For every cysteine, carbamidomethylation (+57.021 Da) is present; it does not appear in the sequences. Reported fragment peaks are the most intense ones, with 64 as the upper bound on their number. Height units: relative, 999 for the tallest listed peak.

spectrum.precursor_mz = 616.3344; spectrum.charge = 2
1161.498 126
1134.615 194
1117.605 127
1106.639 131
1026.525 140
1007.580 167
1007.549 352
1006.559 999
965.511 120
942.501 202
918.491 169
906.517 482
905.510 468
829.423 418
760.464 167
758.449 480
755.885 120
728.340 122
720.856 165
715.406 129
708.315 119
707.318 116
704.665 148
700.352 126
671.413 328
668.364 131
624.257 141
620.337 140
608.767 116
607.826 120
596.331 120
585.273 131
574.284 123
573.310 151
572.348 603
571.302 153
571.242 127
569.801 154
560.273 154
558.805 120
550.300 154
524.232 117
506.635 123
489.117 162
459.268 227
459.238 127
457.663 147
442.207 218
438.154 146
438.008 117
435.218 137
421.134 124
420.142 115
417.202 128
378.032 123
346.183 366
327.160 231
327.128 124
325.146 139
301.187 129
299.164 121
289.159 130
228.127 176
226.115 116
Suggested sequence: PQTFSVLIGNR
Confidence: 0.99
Modified residues: none | Calculated mass: 1230.6721 Da | Explained intensity: 43% | Bonds covered: 9 of 10 | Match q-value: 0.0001 | Order taken from the database: N10-R11
Peak annotations:
ion	m/z
b(2)	226.115
y(2)	289.159
a(3)	299.164
b(3)	327.160
y(3)	346.183
internal TFSV	435.218
y(4)	459.268
y(10)-H2O++	558.805
y(5)	572.348
precursor-NH3++	607.826
y(6)	671.413
y(7)	758.449
y(8)	905.510
y(8) M+1	906.517
y(9)	1006.559
y(10)-NH3	1117.605
y(10)	1134.615

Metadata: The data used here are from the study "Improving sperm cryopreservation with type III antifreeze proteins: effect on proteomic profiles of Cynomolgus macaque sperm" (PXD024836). Sample details: organism: Macaca fascicularis; material: sperm. Proteolysis: trypsin. Acquisition was done on timsTOF Pro.